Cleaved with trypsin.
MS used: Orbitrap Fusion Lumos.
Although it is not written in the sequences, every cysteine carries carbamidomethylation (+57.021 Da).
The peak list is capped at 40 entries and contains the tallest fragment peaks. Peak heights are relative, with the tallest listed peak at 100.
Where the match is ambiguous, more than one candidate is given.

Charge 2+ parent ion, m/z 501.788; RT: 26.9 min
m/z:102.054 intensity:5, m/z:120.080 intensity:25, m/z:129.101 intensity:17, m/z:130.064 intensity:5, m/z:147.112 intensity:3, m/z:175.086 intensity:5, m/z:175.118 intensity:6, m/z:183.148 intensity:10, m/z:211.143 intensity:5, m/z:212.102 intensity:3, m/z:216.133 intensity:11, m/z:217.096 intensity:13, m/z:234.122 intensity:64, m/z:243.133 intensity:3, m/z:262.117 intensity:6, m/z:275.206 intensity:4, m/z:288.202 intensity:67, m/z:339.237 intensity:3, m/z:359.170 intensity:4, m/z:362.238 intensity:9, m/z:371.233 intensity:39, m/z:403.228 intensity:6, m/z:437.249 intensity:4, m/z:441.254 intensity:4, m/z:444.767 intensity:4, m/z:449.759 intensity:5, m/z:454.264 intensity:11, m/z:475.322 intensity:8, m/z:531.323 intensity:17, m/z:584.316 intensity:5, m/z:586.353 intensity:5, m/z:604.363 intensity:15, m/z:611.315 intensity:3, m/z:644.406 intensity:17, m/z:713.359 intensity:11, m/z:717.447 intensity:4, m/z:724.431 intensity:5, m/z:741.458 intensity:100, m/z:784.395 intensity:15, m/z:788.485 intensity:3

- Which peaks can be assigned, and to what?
  175.118 -> y1 +R, 288.202 -> y2 +L, 403.228 -> y3 +D, 531.323 -> y4 +K, 644.406 -> y5 +L, 741.458 -> y6 +P, 371.233 -> y6(2+), 444.767 -> y7(2+) +F, 262.117 -> b2 +NF, 359.170 -> b3 +P, 724.431 -> y6-NH3, 234.122 -> a2, 183.148 -> int(PL-CO), 211.143 -> int(PL), 339.237 -> int(PLK), 454.264 -> int(PLKD), 120.080 -> immonium F

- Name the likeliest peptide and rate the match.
  NFPLKDLR (confidence 99%)